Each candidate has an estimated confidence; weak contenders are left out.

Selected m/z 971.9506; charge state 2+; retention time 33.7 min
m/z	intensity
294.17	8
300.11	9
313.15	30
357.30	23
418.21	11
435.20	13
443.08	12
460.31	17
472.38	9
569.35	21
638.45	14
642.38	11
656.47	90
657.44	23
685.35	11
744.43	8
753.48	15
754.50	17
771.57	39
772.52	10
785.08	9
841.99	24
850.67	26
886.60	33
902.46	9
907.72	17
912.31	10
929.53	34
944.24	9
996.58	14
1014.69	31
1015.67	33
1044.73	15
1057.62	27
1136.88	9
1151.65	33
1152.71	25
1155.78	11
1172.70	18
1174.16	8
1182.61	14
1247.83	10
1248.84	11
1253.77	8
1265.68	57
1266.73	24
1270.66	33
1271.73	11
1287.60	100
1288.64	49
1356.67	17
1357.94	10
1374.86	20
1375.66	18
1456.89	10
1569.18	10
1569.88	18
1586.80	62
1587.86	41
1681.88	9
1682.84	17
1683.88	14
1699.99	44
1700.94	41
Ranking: {"NEC(pam)FLNHKDDSPDLPK": "likely, 70%", "none of these": "long shot, 30%"}
Fragment assignments:
294.17	8	unassigned
300.11	9	unassigned
313.15	30	unassigned
357.30	23	y3+
418.21	11	b3+
435.20	13	unassigned
443.08	12	unassigned
460.31	17	unassigned
472.38	9	y4+
569.35	21	y5+
638.45	14	y6-H2O+
642.38	11	unassigned
656.47	90	y6+
657.44	23	y6+ M+1
685.35	11	unassigned
744.43	8	unassigned
753.48	15	y7-H2O+
754.50	17	y7-NH3+ or y13-H2O++
771.57	39	y7+
772.52	10	y7+ M+1
785.08	9	unassigned
841.99	24	unassigned
850.67	26	y14++ or b14++
886.60	33	y8+
902.46	9	unassigned
907.72	17	unassigned
912.31	10	unassigned
929.53	34	b7+
944.24	9	unassigned
996.58	14	unassigned
1014.69	31	y9+
1015.67	33	unassigned
1044.73	15	unassigned
1057.62	27	b8+
1136.88	9	unassigned
1151.65	33	y10+
1152.71	25	y10+ M+1
1155.78	11	unassigned
1172.70	18	b9+
1174.16	8	unassigned
1182.61	14	unassigned
1247.83	10	y11-H2O+
1248.84	11	unassigned
1253.77	8	unassigned
1265.68	57	y11+
1266.73	24	y11+ M+1
1270.66	33	b10-NH3+
1271.73	11	b10-NH3+ M+1
1287.60	100	b10+
1288.64	49	b10+ M+1
1356.67	17	b11-H2O+
1357.94	10	unassigned
1374.86	20	unassigned
1375.66	18	unassigned
1456.89	10	unassigned
1569.18	10	unassigned
1569.88	18	unassigned
1586.80	62	b13+
1587.86	41	b13+ M+1
1681.88	9	b14-H2O+
1682.84	17	b14-NH3+
1683.88	14	b14-NH3+ M+1
1699.99	44	y14+
1700.94	41	y14+ M+1

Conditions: Sample source (organism): Ovis aries. The study examines how chronic oral bisphenol S exposure (0 or 50 µg/kg/day) affects the granulosa cell proteome of ewes on restricted or well-fed diets, in a 2x2 design with 4 pooled biological replicates per group. Sample conditions: strain: Ile-de-France; material: granulosa cells from preovulatory follicles; fraction: gel band 2. Digestion was done with trypsin. The mass spectrometer used for acquisition was LTQ Orbitrap Velos. Expect fragment mass errors of up to 0.5 m/z.